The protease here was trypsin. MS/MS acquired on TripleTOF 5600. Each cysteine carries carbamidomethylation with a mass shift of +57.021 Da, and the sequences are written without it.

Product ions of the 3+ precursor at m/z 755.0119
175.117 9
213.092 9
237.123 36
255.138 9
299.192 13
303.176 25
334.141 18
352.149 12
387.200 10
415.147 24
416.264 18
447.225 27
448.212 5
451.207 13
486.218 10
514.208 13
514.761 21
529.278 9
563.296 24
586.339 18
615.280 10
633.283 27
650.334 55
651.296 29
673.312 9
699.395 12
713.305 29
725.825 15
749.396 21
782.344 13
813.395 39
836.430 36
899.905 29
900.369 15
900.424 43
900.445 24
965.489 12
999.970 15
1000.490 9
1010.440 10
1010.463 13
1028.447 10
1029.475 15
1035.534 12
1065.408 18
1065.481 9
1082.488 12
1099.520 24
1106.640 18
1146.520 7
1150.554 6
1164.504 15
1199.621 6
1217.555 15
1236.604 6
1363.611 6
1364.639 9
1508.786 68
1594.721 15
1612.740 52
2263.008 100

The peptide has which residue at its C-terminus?
Residue: arginine (R).

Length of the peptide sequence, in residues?
20 residues.

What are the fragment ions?
2263.008 precursor+; 650.334 y(5)+; 1612.740 y(14)+; 900.424 y(7)+; 813.395 y(6)+; 836.430 y(7)-CH4SO+; 237.123 a(2)+; 651.296 b(6)+; 899.905 y(16)++; 447.225 b(4)-H2O+; 633.283 b(6)-H2O+; 303.176 y(2)+; 415.147 internal PDSD; 563.296 y(4)+; 1099.520 y(9)+; 514.761 y(8)++; 749.396 y(6)-CH4SO+; 416.264 y(3)+; 586.339 y(5)-CH4SO+; 334.141 b(3)-H2O+; 1065.408 b(10)+; 1164.504 b(11)+; 999.970 y(18)++; 1217.555 b(12)-H2O+; 1594.721 y(14)-H2O+; 514.208 internal PDSDV; 1010.463 y(8)-H2O+; 352.149 b(3)+; 1035.534 y(9)-CH4SO+; 1082.488 y(9)-NH3+; 1028.447 y(8)+; 175.117 y(1)+; 1146.520 b(11)-H2O+; 1363.611 b(13)+

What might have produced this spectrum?
TYSIGEPDSDVAQSYSM[Oxidation]LQR, 99%

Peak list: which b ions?
b3, b6, b10, b11 and b13.